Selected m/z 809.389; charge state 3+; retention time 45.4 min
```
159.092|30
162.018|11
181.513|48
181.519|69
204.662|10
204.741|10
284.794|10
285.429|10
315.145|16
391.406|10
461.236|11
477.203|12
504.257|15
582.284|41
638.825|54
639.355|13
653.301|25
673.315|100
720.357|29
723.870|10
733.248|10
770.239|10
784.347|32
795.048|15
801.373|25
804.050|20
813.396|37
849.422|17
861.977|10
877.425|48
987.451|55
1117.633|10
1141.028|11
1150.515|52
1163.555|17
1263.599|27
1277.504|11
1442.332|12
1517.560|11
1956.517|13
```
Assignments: 461.236 y4, 673.315 y6 +PD, 801.373 y7 +Q, 987.451 y8 +W, 1150.515 y9 +Y, 1263.599 y10 +I, 653.301 b6, 849.422 b8 +PV, 1163.555 b10 +WQ, 582.284 b10(2+), 638.825 b11(2+) +I, 720.357 b12(2+) +Y, 813.396 b13(2+) +W, 877.425 b14(2+) +Q, 784.347 y7-NH3, 315.145 WQ internal, 159.092 imm. W
Candidates:
1) TGKHNDPVWQIYWQPDDAQK: 0.90
Mods: none; Intensity explained: 63%; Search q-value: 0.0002; Taxon: Chlamydomonas reinhardtii; Neutral mass: 2425.145 Da; Residues the ladder does not order: T1-D6, P7-V8, W9-Q10, P15-D16, D17-K20

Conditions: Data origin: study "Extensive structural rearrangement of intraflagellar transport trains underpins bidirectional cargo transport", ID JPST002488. Organism of origin: Chlamydomonas reinhardtii. Sample details: strain: CC-4422 (dhc1b-3, mt+); genotype: dhc1b-3 temperature-sensitive dynein-2 heavy chain mutant; material: cilia; treatment: 34 °C for 10 hours, in situ DSSO cross-linking; medium: Tris-acetate-phosphate (TAP); extract: DSSO cross-linked peptides, size exclusion chromatography fraction; fraction: SEC C4. Digestion protease: trypsin. What were the spectra measured on? Orbitrap Eclipse.